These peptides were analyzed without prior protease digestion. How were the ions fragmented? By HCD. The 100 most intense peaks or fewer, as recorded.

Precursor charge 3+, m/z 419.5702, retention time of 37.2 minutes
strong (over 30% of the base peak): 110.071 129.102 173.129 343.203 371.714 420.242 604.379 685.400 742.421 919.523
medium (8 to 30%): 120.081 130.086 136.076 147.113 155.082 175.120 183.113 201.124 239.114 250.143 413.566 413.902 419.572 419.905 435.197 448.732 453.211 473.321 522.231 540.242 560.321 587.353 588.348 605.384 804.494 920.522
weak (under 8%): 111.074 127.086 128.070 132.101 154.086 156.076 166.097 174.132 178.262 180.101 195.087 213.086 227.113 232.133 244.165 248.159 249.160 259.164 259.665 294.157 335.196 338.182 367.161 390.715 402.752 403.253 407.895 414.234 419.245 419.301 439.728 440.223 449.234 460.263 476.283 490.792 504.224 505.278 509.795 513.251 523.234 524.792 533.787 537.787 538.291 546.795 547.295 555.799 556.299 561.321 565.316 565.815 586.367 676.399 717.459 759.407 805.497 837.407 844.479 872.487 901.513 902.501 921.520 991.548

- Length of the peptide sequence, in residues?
  The peptide has 11 residues.

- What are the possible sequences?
  HTVDSLSRLTK
P(correct): 0.99
Competing matches: n/a

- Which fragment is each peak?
  110.07	Imm-H
111.07	Imm-H isotope
129.10	y1-H2O
130.09	y1-NH3
147.11	y1
173.13	TV-CO internal
174.13	TV-CO internal isotope
183.11	TV-H2O internal
201.12	TV internal
227.11	b4++
239.11	b2
248.16	y2
338.18	b3
402.75	y7++
403.25	y7++ isotope
413.57	parent-H2O+++
413.90	parent-NH3+++
414.23	parent-NH3+++ isotope
419.57	parent+++
419.91	parent+++ isotope
435.20	b4-H2O
439.73	b8-H2O++
440.22	b8-NH3++
448.73	b8++
449.23	b8++ isotope
453.21	b4
460.26	y8++
505.28	b9++
509.80	y9++
522.23	b5-H2O
523.23	b5-H2O isotope
540.24	b5
546.80	b10-H2O++
547.30	b10-H2O++ isotope
555.80	b10++
556.30	b10++ isotope
560.32	y10++
586.37	y5-H2O
587.35	y5-NH3
604.38	y5
605.38	y5 isotope
717.46	y6
804.49	y7
805.50	y7 isotope
901.51	y8-H2O
902.50	y8-NH3
919.52	y8
920.52	y8 isotope
921.52	y8 2nd isotope
991.55	b9-H2O

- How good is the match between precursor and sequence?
  Expected m/z 419.5701; deviation +0.3 ppm.

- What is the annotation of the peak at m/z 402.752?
  The annotation at m/z 402.752 is y7++, which stands for the last 7 residues (SLSRLTK), charge 2+.

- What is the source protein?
  E3 ubiquitin-protein ligase UHRF1 (UHRF1, Q96T88), residues 14 to 24.